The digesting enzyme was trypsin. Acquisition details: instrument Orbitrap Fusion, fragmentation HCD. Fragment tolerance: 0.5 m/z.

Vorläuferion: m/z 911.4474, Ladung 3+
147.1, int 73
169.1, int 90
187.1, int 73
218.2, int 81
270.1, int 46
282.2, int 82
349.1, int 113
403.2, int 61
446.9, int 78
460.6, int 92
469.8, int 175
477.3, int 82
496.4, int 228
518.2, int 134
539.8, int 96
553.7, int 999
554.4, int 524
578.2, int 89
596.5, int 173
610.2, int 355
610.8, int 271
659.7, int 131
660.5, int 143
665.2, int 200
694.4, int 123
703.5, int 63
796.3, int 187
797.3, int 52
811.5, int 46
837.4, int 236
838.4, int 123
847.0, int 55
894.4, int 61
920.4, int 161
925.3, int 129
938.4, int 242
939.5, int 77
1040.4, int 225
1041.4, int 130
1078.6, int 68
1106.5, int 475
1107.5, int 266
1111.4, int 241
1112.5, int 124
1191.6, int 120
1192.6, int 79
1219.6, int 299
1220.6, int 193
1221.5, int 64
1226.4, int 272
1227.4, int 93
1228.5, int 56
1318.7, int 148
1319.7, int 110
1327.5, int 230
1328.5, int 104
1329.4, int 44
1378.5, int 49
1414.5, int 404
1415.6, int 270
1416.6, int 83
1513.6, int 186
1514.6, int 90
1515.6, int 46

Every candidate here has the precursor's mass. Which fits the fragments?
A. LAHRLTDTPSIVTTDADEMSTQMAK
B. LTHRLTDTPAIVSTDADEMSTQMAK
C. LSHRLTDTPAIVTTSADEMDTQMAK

Final answer: B, LTHRLTDTPAIVSTDADEMSTQMAK. For the b and y ions, the match counts are 16 for A, 28 for B and 11 for C.

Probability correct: 99%
Labelled peaks:
553.7,b10^2+
1106.5,b10
1414.5,y13
610.2,b11^2+
1219.6,b11
1226.4,y11
1415.6,y13 iso1
1107.5,b10 iso1
938.4,b8
1111.4,y10
837.4,b7
1327.5,y12
1040.4,y9
665.2,y6
1220.6,b11 iso1
796.3,y7
1513.6,y14
469.8,b8^2+
920.4,b8-H2O
1318.7,b12
518.2,b9^2+
659.7,b12^2+
1041.4,y9 iso1
925.3,y8
1112.5,y10 iso1
838.4,b7 iso1
694.4,b13-H2O^2+ or a6
349.1,y3
1319.7,b12 iso1
1328.5,y12 iso1
1227.4,y11 iso1
1514.6,y14 iso1
578.2,y5
477.3,y4
218.2,y2
187.1,a2
147.1,y1
703.5,b13^2+
847.0,b16^2+
797.3,y7 iso1
811.5,b15^2+